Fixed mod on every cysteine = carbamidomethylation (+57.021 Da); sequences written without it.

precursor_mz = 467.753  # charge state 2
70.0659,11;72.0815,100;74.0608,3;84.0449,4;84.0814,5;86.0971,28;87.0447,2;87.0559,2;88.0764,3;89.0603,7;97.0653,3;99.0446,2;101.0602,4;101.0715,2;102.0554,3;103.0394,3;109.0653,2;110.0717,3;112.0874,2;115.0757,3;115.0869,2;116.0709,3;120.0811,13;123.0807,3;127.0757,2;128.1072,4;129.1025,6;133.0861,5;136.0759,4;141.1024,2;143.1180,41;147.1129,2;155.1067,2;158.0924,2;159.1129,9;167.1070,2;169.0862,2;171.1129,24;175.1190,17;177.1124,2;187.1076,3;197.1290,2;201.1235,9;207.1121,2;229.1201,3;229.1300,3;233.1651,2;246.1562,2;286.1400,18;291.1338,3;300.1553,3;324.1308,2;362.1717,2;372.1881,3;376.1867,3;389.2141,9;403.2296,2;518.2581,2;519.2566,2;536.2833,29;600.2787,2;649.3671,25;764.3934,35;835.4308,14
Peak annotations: 175.12 y(1) +R, 246.16 y(2) +A, 389.21 y(3) +E(me), 536.28 y(4) +F, 649.37 y(5) +L, 764.39 y(6) +D, 835.43 y(7) +A, 171.11 b(2) +VA, 286.14 b(3) +D, 158.09 y(1)-NH3, 229.13 y(2)-NH3, 372.19 y(3)-NH3, 519.26 y(4)-NH3, 143.12 a(2), 201.12 internal DL-CO, 229.12 internal DL, 291.13 internal FE(me), 300.16 internal ADL, 362.17 internal FE(me)A, 376.19 internal DLF, 72.08 imm(V), 86.10 imm(L/I), 112.09 imm(R-NH3), 120.08 imm(F)
Putative IDs:
- VADLFE(me)AR - 0.90
Formula: C42H67N11O13
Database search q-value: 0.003
Residues whose order the peaks leave open: none

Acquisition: The proteins were cleaved with trypsin. MS/MS acquired on Q Exactive. These are deconvoluted peaks, so an ion of higher charge, the precursor included, can appear at its 1+ m/z.